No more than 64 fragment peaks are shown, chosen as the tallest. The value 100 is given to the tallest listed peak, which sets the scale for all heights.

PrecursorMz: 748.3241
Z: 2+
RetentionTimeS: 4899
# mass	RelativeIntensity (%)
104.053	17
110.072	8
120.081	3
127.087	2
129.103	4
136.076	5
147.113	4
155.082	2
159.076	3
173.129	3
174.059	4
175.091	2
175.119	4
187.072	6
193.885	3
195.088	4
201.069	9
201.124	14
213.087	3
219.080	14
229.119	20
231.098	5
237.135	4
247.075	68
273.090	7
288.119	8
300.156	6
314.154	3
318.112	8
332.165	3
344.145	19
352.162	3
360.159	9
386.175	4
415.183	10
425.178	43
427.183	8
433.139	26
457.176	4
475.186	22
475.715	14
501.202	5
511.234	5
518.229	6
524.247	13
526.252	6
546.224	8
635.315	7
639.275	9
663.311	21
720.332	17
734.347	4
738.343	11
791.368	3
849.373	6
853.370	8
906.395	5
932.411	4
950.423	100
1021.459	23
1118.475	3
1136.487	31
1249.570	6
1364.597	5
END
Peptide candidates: {"MDIDAPDVDVHGPD": "99%"}
Modified residues: none; Error: +2.7 ppm; Explained intensity: 83%; Cleavages seen: 12 of 13; Source protein: Neuroblast differentiation-associated protein AHNAK (AHNAK, Q09666); Position in protein: 2030-2043; Order not fixed by the main ion series: P13-D14
Ion assignments:
- 104.053: immonium M
- 110.072: immonium H
- 127.087: internal GP-CO
- 155.082: internal GP
- 159.076: internal DA-CO
- 187.072: internal DA
- 195.088: internal HG
- 201.124: internal DI-CO
- 213.087: y2-H2O
- 219.080: a2
- 229.119: internal DI
- 231.098: y2
- 237.135: internal VH
- 247.075: b2
- 288.119: y3
- 300.156: internal IDA
- 332.165: a3
- 344.145: internal DID
- 352.162: internal DVH
- 360.159: b3
- 415.183: internal DIDA
- 425.178: y4
- 427.183: internal PDVD
- 457.176: b4-H2O
- 475.186: b4
- 475.715: y9²⁺
- 511.234: y10²⁺
- 518.229: a5
- 524.247: y5
- 526.252: internal PDVDV
- 546.224: b5
- 639.275: y6
- 663.311: internal PDVDVH
- 720.332: y7-H2O
- 738.343: y7
- 853.370: y8
- 932.411: y9-H2O
- 950.423: y9
- 1021.459: y10
- 1118.475: y11-H2O
- 1136.487: y11
- 1249.570: y12
- 1364.597: y13

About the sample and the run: Sample: Homo sapiens. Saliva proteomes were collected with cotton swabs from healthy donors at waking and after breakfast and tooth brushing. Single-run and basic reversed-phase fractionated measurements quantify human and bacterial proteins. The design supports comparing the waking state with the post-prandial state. Recorded for this sample: material: saliva; clinical group: healthy; fraction: 1. Peptide fragmentation: HCD.